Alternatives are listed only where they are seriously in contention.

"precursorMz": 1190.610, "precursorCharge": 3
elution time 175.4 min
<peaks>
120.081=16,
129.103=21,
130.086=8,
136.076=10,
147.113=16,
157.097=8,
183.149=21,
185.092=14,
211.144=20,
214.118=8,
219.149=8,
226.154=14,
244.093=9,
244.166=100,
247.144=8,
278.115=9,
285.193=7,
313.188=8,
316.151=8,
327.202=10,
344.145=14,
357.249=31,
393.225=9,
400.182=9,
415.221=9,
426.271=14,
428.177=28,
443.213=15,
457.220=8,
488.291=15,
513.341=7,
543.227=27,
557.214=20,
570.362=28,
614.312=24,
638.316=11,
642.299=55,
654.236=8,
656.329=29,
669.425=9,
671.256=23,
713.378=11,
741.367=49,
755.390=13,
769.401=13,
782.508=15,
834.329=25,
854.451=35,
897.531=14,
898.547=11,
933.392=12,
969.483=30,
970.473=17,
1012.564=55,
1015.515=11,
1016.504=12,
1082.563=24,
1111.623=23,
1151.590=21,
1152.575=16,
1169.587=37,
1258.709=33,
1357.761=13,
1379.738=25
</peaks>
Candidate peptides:
1. GQYGHVVIDLSPLPSGGEENYVFVN(deam)DIVGGVIPK (secure)
Modified residues: deamidation on N25
Chemical formula: C163H249N39O51
Theoretical neutral mass: 3568.8090 Da
Matched intensity: 77%
Bonds covered: 21 of 33
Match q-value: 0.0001
Source protein: Elongation factor G (fusA, B4EYV7)
Protein positions: 513-546
Neutral mass: 3568.808 Da
Residues the ladder does not order: G1-H5, P14-Y21, G30-V31
What each peak is: 120.08 Imm-F, 129.10 y_1-H2O, 130.09 y_1-NH3, 136.08 Imm-Y, 147.11 y_1, 157.10 internal VG, 183.15 internal PL-CO, 185.09 internal SP, 211.14 internal PL, 214.12 internal VGG, 219.15 internal VF-CO, 226.15 y_2-H2O, 244.09 internal EN, 244.17 y_2, 247.14 internal VF, 278.12 internal NY, 313.19 internal VGGV, 316.15 internal DLS, 327.20 internal IVGG, 344.15 internal N(deam)DI, 357.25 y_3, 393.23 internal GHVV, 428.18 internal PSGGE, 443.21 internal VN(deam)DI, 457.22 internal YGHV, 513.34 y_5, 543.23 b_5, 570.36 y_6, 642.30 b_6, 669.43 y_7, 741.37 b_7, 782.51 y_8, 854.45 b_8, 897.53 y_9, 969.48 b_9, 1012.56 y_10, 1016.50 b_20-H2O^2, 1082.56 b_10, 1111.62 y_11, 1151.59 b_11-H2O, 1152.58 y_22^2, 1169.59 b_11, 1258.71 y_12, 1357.76 y_13, 1379.74 b_13

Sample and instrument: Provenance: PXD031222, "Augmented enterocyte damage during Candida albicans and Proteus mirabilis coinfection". Species in the dataset: Candida albicans and Proteus mirabilis HI4320. Recorded for this sample: strain: HI4320; medium: KBM cell culture medium; treatment: none (unconditioned medium); time: 5 h. The proteins had been digested by trypsin. Data were collected on Q Exactive HF.